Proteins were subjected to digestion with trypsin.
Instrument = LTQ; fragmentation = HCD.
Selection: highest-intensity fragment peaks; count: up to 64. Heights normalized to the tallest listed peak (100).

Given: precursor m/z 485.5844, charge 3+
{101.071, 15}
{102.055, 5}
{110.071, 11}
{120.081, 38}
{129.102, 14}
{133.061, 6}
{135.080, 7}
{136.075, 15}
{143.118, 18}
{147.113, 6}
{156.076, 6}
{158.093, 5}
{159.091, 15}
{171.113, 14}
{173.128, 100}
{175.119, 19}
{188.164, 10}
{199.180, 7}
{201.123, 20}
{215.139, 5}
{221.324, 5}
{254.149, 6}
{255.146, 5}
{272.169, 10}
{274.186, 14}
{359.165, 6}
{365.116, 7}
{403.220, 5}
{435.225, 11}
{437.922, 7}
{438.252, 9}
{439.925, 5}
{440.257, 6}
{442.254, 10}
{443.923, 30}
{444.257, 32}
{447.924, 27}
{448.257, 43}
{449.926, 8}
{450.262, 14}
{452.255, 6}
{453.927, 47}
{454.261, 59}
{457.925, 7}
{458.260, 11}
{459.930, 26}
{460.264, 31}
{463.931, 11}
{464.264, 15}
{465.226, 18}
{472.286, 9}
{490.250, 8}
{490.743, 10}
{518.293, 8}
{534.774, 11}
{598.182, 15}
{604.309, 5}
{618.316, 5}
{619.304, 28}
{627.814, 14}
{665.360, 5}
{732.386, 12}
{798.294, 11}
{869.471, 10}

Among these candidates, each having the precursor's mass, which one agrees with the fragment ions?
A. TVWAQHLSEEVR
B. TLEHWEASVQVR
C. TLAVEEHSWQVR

Answer: A

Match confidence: 99%
Ions assigned:
m/z 175.119: y1
m/z 274.186: y2
m/z 619.304: y5
m/z 732.386: y6
m/z 435.225: y7 2+
m/z 534.774: y9 2+
m/z 627.814: y10 2+
m/z 201.123: b2
m/z 158.093: y1-NH3
m/z 490.250: y8-H2O 2+
m/z 490.743: y8-NH3 2+
m/z 173.128: a2
m/z 101.071: immonium Q
m/z 102.055: immonium E
m/z 110.071: immonium H
m/z 159.091: immonium W